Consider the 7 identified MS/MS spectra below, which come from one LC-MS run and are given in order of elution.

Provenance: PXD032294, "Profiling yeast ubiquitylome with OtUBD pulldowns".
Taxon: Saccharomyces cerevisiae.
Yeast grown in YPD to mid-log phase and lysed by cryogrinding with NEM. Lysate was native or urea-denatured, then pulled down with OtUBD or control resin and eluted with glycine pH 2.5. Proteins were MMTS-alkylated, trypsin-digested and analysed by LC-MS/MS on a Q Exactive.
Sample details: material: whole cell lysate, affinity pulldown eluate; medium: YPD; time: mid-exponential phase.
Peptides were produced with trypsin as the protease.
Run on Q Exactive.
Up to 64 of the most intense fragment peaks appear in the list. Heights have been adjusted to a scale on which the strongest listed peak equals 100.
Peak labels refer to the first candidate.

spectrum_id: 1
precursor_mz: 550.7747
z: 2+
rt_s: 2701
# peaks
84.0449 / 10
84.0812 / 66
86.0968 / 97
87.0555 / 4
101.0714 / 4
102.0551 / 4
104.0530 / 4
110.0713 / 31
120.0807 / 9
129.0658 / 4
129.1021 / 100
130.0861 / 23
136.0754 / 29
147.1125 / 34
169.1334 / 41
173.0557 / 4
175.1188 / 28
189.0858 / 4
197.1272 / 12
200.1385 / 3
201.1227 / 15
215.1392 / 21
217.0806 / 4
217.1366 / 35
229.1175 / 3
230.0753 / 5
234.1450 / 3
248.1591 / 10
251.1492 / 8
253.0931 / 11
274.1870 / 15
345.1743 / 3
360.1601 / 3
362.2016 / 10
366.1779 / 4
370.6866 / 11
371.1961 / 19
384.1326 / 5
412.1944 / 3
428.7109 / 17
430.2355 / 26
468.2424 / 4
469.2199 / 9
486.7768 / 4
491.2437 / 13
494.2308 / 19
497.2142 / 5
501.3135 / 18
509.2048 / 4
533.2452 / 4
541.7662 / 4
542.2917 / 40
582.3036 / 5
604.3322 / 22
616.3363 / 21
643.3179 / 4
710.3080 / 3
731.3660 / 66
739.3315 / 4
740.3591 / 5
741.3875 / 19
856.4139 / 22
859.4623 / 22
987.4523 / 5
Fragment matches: 147.11 (y1 +K), 248.16 (y2 +T), 362.20 (y3 +N), 491.24 (y4 +E), 604.33 (y5 +L), 741.39 (y6 +H), 371.20 (y6^2), 856.41 (y7 +D), 428.71 (y7^2), 987.45 (y8 +M), 494.23 (y8^2), 360.16 (b3 +LMD), 497.21 (b4 +H), 129.10 (y1-H2O), 130.09 (y1-NH3), 345.17 (y3-NH3), 217.14 (a2), 469.22 (a4), 541.77 (precursor-H2O^2), 366.18 (int. DHL), 384.13 (int. MDH), 84.04 (imm. E-H2O), 84.08 (imm. K-NH3), 86.10 (imm. L/I), 87.06 (imm. N), 102.06 (imm. E), 104.05 (imm. M), 110.07 (imm. H)
Leading candidate: LMDHLENTK, 99%
Modifications: none | Protein: ATP-dependent rRNA helicase RRP3 (RRP3, P38712) | Measured neutral mass: 1099.535 Da

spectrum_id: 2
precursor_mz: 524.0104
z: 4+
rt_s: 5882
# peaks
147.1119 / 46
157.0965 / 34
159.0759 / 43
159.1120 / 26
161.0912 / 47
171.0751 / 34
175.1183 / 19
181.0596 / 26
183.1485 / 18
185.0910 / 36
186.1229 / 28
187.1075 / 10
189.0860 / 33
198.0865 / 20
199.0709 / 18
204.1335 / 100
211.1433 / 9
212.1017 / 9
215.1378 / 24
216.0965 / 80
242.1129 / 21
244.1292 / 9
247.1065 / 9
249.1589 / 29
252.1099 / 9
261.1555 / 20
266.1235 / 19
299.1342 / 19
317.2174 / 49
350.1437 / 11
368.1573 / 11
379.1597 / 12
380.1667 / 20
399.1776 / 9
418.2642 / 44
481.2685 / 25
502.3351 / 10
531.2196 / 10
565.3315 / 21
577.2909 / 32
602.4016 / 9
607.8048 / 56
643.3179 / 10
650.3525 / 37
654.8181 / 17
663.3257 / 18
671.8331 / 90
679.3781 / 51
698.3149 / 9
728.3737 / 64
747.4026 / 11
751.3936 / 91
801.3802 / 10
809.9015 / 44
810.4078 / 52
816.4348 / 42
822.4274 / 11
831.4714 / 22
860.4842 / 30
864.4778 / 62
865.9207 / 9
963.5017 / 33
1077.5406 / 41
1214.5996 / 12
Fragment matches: 147.11 (y1 +K), 204.13 (y2 +G), 317.22 (y3 +L), 159.11 (y3^2), 418.26 (y4 +T), 565.33 (y5 +F), 679.38 (y6 +N), 816.43 (y7 +H), 963.50 (y8 +F), 1077.54 (y9 +N), 1214.60 (y10 +H), 607.80 (y10^2), 643.32 (y11^2 +A), 671.83 (y12^2 +G), 728.37 (y13^2 +L), 809.90 (y14^2 +Y), 159.08 (b2 +AS), 186.12 (y2-H2O), 187.11 (y2-NH3), 663.33 (y12-NH3^2), 242.11 (b3-H2O), 161.09 (int. ST-CO), 171.08 (int. ST-H2O), 189.09 (int. ST), 198.09 (int. SQ-H2O), 215.14 (int. TL), 216.10 (int. SQ), 252.11 (int. HN), 266.12 (int. GAH), 379.16 (int. SQY), 380.17 (int. GAHN), 399.18 (int. HNF), 810.41 (y14^2 isotope)
Leading candidate: ASTSQYLGAHNFHNFTLGK, 99%
Modifications: none | Protein: tRNA pseudouridine synthase 1 (PUS1, Q12211) | Measured neutral mass: 2092.012 Da

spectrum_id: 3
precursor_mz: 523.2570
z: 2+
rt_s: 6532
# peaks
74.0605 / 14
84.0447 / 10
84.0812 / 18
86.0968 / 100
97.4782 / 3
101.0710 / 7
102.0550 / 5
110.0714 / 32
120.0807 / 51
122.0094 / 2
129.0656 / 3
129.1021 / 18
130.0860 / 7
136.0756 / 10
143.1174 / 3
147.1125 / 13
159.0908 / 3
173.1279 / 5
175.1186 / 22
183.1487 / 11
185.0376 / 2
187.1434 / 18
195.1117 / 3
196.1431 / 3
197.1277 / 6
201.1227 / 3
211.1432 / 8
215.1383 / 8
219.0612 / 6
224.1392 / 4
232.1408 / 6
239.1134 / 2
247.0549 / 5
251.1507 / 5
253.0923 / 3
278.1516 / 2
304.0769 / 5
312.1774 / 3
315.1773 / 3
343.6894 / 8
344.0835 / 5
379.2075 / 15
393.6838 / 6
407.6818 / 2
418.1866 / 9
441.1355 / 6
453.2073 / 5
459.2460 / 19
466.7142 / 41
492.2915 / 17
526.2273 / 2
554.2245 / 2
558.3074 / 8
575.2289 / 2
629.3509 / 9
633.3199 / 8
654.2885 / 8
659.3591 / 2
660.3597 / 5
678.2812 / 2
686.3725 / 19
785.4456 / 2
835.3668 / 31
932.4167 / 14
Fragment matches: 175.12 (y1 +R), 232.14 (y2 +G), 379.21 (y3 +F), 492.29 (y4 +I), 629.35 (y5 +H), 315.18 (y5^2), 686.37 (y6 +G), 343.69 (y6^2), 835.37 (y7 +C[+45.9877]), 418.19 (y7^2), 932.42 (y8 +P), 466.71 (y8^2), 211.14 (b2 +LP), 554.22 (b5 +C[+45.9877]GH), 183.15 (a2), 526.23 (a5), 219.06 (int. PC[+45.9877]-CO), 247.05 (int. PC[+45.9877]), 251.15 (int. HI), 304.08 (int. PC[+45.9877]G), 344.08 (int. C[+45.9877]GH), 441.14 (int. PC[+45.9877]GH), 86.10 (imm. L/I), 110.07 (imm. H), 120.08 (imm. F)
Leading candidate: LPC[+45.9877]GHIFGR, 99%
Modifications: methylthio (MMTS) blocking on C3 | Protein: Protein SAN1 (SAN1, P22470) | Measured neutral mass: 1044.499 Da

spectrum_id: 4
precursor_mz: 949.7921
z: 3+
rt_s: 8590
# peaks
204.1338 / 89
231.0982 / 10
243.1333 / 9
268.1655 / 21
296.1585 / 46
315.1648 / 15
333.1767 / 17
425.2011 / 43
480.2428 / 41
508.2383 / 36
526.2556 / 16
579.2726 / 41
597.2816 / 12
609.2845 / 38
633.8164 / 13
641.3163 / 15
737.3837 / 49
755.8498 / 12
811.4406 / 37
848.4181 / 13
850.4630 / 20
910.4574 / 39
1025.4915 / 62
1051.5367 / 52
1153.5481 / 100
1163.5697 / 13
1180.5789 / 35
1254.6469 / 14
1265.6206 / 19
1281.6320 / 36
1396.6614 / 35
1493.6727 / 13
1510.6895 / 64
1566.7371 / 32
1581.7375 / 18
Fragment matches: 204.13 (y2 +GK), 333.18 (y3 +E), 480.24 (y4 +F), 609.28 (y5 +E), 737.38 (y6 +K), 850.46 (y7 +L), 1051.54 (y9 +NS), 1180.58 (y10 +E), 1281.63 (y11 +T), 641.32 (y11^2), 1396.66 (y12 +D), 1510.69 (y13 +N), 755.85 (y13^2), 1581.74 (y14 +A), 296.16 (b3 +[-17.0265]-QAI), 425.20 (b4 +E), 526.26 (b5 +T), 597.28 (b6 +A), 910.46 (b9 +NKA), 1025.49 (b10 +D), 1153.55 (b11 +Q), 633.82 (b12^2 +L), 1566.74 (b15 +AND), 315.16 (y3-H2O), 1493.67 (y13-NH3), 508.24 (b5-H2O), 579.27 (b6-H2O), 268.17 (a3), 231.10 (int. ET), 243.13 (int. IE)
Leading candidate: [-17.0265]-QAIETANKADQLANDTENSLKEFEGK, 99%
Modifications: cyclisation to pyroglutamate on the N-terminus | Protein: Import motor subunit, mitochondrial (SSC1, P0CS90) | Measured neutral mass: 2846.354 Da

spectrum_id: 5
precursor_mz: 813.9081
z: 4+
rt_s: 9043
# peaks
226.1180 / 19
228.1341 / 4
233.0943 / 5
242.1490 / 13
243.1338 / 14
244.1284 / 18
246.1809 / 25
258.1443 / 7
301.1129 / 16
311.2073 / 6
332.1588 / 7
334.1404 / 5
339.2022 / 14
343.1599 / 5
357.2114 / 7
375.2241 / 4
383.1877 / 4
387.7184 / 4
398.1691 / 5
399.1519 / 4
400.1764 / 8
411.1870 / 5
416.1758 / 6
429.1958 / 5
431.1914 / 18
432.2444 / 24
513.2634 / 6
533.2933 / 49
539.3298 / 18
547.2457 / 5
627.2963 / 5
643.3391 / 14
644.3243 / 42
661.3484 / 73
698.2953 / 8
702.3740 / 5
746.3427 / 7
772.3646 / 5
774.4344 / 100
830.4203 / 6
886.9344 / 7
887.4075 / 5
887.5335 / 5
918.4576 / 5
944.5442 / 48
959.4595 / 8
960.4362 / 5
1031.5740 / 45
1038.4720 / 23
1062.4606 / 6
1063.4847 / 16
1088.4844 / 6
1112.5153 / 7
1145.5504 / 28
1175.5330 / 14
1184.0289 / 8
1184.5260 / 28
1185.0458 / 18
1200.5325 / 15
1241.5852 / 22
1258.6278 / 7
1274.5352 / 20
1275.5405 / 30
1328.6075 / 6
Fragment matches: 246.18 (y2 +VK), 375.22 (y3 +E), 432.24 (y4 +G), 533.29 (y5 +T), 661.35 (y6 +Q), 774.43 (y7 +I), 387.72 (y7^2), 887.53 (y8 +L), 944.54 (y9 +G), 1031.57 (y10 +S), 244.13 (b3 +AAT), 357.21 (b4 +L), 1063.48 (b10), 1200.53 (b11 +H), 1328.61 (b12 +K), 886.93 (b16^2), 258.14 (y5-H2O^2), 643.34 (y6-H2O), 644.32 (y6-NH3), 226.12 (b3-H2O), 339.20 (b4-H2O), 242.15 (int. IQ), 332.16 (int. PYA), 416.18 (int. QTGE)
Leading candidate: AATLYC[+45.9877]LSHGHKPYAIMNGFSGLIQTGEVK, 99%
Modifications: methylthio (MMTS) blocking on C6 | Protein: ATP-dependent 6-phosphofructokinase subunit alpha (PFK1, P16861) | Measured neutral mass: 3251.603 Da

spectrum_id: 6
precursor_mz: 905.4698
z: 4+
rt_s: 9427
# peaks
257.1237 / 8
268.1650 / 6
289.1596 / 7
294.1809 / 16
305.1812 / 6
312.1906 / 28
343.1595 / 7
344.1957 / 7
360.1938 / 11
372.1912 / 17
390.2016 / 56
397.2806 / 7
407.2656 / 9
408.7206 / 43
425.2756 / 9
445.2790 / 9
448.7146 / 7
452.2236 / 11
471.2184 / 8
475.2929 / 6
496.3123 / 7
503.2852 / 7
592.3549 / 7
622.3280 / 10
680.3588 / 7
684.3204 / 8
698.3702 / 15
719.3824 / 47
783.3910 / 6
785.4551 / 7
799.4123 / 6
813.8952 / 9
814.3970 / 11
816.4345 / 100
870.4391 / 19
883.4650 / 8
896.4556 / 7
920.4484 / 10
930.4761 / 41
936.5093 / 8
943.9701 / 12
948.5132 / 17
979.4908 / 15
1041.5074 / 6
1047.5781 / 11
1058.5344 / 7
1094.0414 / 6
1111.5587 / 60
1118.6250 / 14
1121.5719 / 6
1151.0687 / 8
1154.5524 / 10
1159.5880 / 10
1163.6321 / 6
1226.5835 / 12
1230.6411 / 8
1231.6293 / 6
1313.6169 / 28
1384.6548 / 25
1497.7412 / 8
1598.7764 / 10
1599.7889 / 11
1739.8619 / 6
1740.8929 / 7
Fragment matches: 289.16 (y3 +GGR), 452.22 (y4 +Y), 622.33 (y6 +GI), 719.38 (y7 +P), 360.19 (y7^2), 816.43 (y8 +P), 408.72 (y8^2), 930.48 (y9 +N), 1058.53 (y10 +Q), 1159.59 (y11 +T), 390.20 (b3 +ELF), 503.29 (b4 +I), 1121.57 (b19^2), 799.41 (y8-NH3), 1041.51 (y10-NH3), 372.19 (b3-H2O), 475.29 (a4), 268.17 (int. PGI), 445.28 (int. LLFA), 684.32 (int. PETQEV)
Leading candidate: ELFIPETQEVVHPHPDFLLFATQNPPGIYGGR, 90%
Modifications: none | Protein: Midasin (MDN1, Q12019) | Measured neutral mass: 3617.850 Da

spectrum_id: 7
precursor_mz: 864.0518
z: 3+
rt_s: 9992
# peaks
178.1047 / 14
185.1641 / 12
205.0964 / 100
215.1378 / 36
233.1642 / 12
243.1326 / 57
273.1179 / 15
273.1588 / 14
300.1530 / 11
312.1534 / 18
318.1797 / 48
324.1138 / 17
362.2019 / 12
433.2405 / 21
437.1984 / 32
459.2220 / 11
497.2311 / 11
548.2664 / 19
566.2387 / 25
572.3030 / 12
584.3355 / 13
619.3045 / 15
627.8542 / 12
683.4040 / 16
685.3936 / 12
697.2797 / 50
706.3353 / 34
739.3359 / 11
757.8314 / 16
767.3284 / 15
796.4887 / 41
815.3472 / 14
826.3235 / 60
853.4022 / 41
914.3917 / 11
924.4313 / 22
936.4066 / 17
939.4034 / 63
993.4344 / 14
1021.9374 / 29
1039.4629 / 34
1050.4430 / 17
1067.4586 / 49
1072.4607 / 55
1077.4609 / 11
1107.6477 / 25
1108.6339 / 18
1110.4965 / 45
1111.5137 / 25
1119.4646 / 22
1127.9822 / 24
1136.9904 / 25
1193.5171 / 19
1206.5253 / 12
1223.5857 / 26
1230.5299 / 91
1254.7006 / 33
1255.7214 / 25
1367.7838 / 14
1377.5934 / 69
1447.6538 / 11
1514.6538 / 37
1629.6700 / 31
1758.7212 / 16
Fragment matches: 324.11 (y2 +C[+45.9877]R), 437.20 (y3 +L), 566.24 (y4 +E), 697.28 (y5 +M), 826.32 (y6 +E), 939.40 (y7 +L), 1067.46 (y8 +Q), 1230.53 (y9 +Y), 1377.59 (y10 +F), 1514.65 (y11 +H), 757.83 (y11^2), 1629.67 (y12 +D), 815.35 (y12^2), 1758.72 (y13 +E), 936.41 (y14^2 +L), 993.43 (y15^2 +N), 1021.94 (y16^2 +G), 1072.46 (y17^2 +T), 1136.99 (y18^2 +E), 1193.52 (y19^2 +L), 205.10 (b2 +GF), 318.18 (b3 +L), 548.27 (b5 +ET), 1077.46 (b18^2), 1050.44 (y8-NH3), 1127.98 (y18-H2O^2), 215.14 (int. LE-CO), 243.13 (int. LE), 273.12 (int. TGN)
Leading candidate: GFLETGNLEDHFYQLEMELC[+45.9877]R, 99%
Modifications: methylthio (MMTS) blocking on C20 | Protein: V-type proton ATPase subunit d (VMA6, P32366) | Measured neutral mass: 2589.134 Da